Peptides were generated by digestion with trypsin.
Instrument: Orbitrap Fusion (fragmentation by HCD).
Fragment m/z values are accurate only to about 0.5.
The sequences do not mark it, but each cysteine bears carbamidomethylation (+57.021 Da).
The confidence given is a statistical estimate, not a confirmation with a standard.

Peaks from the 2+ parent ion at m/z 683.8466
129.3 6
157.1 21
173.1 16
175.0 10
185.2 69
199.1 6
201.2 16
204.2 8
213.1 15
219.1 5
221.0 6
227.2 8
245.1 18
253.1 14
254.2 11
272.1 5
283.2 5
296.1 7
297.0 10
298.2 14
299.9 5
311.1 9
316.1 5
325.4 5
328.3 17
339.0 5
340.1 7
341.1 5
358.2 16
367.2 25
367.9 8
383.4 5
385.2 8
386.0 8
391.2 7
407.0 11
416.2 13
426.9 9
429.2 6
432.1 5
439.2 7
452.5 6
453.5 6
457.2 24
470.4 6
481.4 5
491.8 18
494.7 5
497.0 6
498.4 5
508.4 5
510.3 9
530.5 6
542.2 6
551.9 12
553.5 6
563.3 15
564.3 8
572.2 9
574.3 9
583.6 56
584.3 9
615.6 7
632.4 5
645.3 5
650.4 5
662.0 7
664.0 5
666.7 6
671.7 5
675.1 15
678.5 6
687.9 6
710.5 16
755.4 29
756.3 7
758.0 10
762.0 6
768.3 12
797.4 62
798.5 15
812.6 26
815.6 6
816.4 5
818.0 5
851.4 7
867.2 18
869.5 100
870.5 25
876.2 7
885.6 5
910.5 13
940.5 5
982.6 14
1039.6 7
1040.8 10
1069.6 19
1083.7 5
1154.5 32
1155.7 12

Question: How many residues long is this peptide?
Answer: It contains 12 residues.

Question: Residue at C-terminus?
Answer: Arginine (R).

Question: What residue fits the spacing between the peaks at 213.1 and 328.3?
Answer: Peak-to-peak difference 115.2; matches aspartate (D), residue mass 115.0.

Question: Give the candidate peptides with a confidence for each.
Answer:
  VIDEISFTATDR (confidence 99%)

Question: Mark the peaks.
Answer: 157.1 y1-18, 175.0 y1, 185.2 a2, 213.1 b2, 272.1 y2-18, 328.3 b3, 391.2 y3, 429.2 a4, 439.2 b4-18, 457.2 b4, 563.3 y5, 564.3 y5 iso1, 675.1 parent-18(2+), 710.5 y6, 797.4 y7, 798.5 y7 iso1, 910.5 y8, 1039.6 y9, 1154.5 y10, 1155.7 y10 iso1

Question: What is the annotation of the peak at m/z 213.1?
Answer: m/z 213.1 is labelled b2, which refers to the first 2 residues (VI), charge 1+.